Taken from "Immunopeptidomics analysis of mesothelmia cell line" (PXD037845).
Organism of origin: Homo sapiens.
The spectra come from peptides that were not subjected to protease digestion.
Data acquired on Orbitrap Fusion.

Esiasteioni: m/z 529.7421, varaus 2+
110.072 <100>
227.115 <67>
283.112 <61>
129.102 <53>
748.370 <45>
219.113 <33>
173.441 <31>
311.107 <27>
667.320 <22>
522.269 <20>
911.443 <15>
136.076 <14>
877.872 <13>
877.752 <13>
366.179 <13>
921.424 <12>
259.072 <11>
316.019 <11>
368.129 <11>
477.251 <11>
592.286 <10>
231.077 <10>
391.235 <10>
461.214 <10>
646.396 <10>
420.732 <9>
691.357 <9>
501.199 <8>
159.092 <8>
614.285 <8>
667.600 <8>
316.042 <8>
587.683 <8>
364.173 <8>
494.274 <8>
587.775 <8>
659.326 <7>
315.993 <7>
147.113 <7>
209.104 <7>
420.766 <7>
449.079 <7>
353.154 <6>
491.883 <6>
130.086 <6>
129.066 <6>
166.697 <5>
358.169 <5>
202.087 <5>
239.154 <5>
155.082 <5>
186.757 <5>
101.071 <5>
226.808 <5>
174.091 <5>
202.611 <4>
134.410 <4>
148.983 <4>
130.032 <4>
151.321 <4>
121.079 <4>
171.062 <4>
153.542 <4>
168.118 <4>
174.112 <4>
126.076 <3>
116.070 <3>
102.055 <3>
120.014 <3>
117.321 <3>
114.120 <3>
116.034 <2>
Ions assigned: imm(H) = 110.072 | y2 = 227.115 | a2 = 283.112 | y7 = 748.370 | b2 = 311.107 | y8 = 911.443 | imm(Y) = 136.076 | internal-DLH = 366.179 | b3 = 368.129 | y5 = 592.286 | y6 = 691.357 | y3 = 364.173 | y2-H2O = 209.104
Likeliest peptide: M(ox)YGVDLHHA (confident, 99%)
Calculated monoisotopic mass: 1057.4651 Da
Precursor error: +4.3 ppm
Explained intensity: 43%
Bonds covered: 6 of 8
Stretches of unproven order: D5-L6, H8-A9